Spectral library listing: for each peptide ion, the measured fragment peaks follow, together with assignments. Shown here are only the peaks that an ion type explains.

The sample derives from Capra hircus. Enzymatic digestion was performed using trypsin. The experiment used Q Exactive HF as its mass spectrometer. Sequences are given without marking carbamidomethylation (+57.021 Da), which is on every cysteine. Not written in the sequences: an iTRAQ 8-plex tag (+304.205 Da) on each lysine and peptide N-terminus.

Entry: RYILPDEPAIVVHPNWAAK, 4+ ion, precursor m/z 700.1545
102.055 4 Imm-E
110.071 100 Imm-H
136.076 6 Imm-Y
141.103 6 int. PA-CO
159.092 6 Imm-W
169.098 14 int. PA
184.109 5 int. PN-CO
212.103 22 int. PN
213.087 9 int. PD
231.159 7 b1++
235.119 5 int. HP
282.181 11 int. PAI
305.210 7 cleaved tag
312.691 5 b2++
342.130 9 int. PDE
369.233 14 b3++
381.250 6 int. PAIV
398.183 8 int. PNW
425.775 19 b4++
451.314 22 y1+
469.218 4 int. PNWA
510.218 6 int. PDEPA
522.353 22 y2+
531.815 44 b6++
593.389 15 y3+
596.335 39 b7++
607.346 6 b2-NH3+
644.863 23 b8++
671.378 5 b9-H2O++
680.381 79 b9++
709.468 6 a3+
720.435 7 b3-NH3+
736.922 14 b10++
779.465 10 y4+
786.459 6 b11++
822.552 10 a4+
833.511 5 b4-NH3+
850.542 23 b4+
893.517 5 y5+
990.568 17 y6+
1062.621 22 b6+
1191.656 17 b7+
1359.758 7 b9+
Match confidence: confident

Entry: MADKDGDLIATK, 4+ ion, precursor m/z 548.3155
104.053 6 Imm-M
173.056 2 int. DG
173.092 3 int. AT
276.684 5 y2++
288.082 2 int. DGD
303.199 3 y3-H2O++
305.208 16 cleaved tag
408.255 3 a1+
436.249 21 b1+
451.315 35 y1+
527.809 8 b4++
552.362 20 y2+
585.322 14 b5++
605.389 7 y3-H2O+
613.833 3 b6++
622.310 14 b3+
623.403 21 y3+
662.337 2 b7-H2O++
671.346 100 b7++
720.381 6 int. DKDG
727.888 12 b8++
736.486 2 y4+
Match confidence: confident

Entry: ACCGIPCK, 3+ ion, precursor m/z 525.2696
133.043 51 Imm-C(cam)
218.060 5 int. CG
305.208 48 cleaved tag
306.177 8 y2++
348.253 8 a1+
354.702 33 y3++
376.246 100 b1+
451.315 57 y1+
536.277 33 b2+
611.345 64 y2+
668.313 20 a3+
696.306 25 b3+
708.398 86 y3+
725.330 12 a4+
753.328 86 b4+
Match confidence: probable